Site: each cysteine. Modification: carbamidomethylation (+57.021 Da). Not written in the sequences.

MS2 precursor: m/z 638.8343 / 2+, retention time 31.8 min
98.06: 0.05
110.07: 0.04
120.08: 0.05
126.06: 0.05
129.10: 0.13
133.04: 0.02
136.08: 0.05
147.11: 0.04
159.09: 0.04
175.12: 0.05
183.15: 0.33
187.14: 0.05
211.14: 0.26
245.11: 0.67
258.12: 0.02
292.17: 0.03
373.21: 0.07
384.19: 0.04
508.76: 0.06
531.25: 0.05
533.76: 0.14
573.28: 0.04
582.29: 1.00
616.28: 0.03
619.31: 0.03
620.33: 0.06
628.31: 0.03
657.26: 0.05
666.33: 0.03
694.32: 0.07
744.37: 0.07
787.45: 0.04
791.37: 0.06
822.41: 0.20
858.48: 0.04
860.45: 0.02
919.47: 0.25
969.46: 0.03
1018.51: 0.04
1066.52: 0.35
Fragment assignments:
| m/z | ion |
|---|---|
| 245.11 | y2 |
| 373.21 | y3 |
| 969.46 | y8 |
| 1066.52 | y9 |
| 533.76 | y9(2+) |
| 582.29 | y10(2+) |
| 211.14 | b2 |
| 573.28 | y10-H2O(2+) |
| 183.15 | a2 |
| 292.17 | internal-YK |
| 384.19 | internal-PGTQ |
| 531.25 | internal-PGTQF |
| 628.31 | internal-PPGTQF |
| 694.32 | internal-PGTQFY |
| 120.08 | imm. F |
| 136.08 | imm. Y |
Best hit: IPPGTQFYKPE - near certain, 99%
Modified residues: none
Chemical formula: C61H89N13O17
Calculated monoisotopic mass: 1275.6499 Da
Precursor error: +3.2 ppm
Intensity explained: 69%
Backbone bonds with an ion: 5 of 10
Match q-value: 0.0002
From protein: Zasp-like motif domain-containing protein (PSYICH_LOCUS12608, A0A9P0GDG0)
Taxon: Psylliodes chrysocephalus
Residues whose order the peaks leave open: G4-Y8, P10-E11

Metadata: Taxonomy: Psylliodes chrysocephalus. Proteins were subjected to digestion with trypsin. The measurements used Q Exactive as the mass spectrometer and HCD for fragmentation.